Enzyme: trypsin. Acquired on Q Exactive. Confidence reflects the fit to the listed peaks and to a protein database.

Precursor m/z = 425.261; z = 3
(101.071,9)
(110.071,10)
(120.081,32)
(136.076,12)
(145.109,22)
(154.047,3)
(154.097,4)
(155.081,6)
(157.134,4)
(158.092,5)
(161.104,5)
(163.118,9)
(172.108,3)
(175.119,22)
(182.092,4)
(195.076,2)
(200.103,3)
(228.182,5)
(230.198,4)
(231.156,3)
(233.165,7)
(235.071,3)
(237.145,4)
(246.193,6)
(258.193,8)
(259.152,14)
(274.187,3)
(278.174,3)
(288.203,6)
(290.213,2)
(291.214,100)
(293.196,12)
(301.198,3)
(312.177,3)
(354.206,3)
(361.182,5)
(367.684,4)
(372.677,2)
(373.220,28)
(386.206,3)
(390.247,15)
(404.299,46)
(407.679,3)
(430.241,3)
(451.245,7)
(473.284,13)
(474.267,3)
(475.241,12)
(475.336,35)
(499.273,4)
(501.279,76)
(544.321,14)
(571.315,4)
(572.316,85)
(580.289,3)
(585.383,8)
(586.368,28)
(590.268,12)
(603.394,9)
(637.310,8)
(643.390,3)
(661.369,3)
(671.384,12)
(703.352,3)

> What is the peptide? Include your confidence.
[iTRAQ4plex]-LDQAVQALK[iTRAQ4plex]
Assignment confidence: 0.99

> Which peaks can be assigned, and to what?
101.071: immonium Q | 145.109: whole tag | 172.108: internal QA-CO | 200.103: internal QA | 230.198: a1+ | 258.193: b1+ | 274.187: y1-NH3+ | 291.214: y1+ | 373.220: b2+ | 404.299: y2+ | 473.284: a3+ | 475.336: y3+ | 501.279: b3+ | 544.321: a4+ | 572.316: b4+ | 585.383: y4-H2O+ | 586.368: y4-NH3+ | 603.394: y4+ | 643.390: a5+ | 671.384: b5+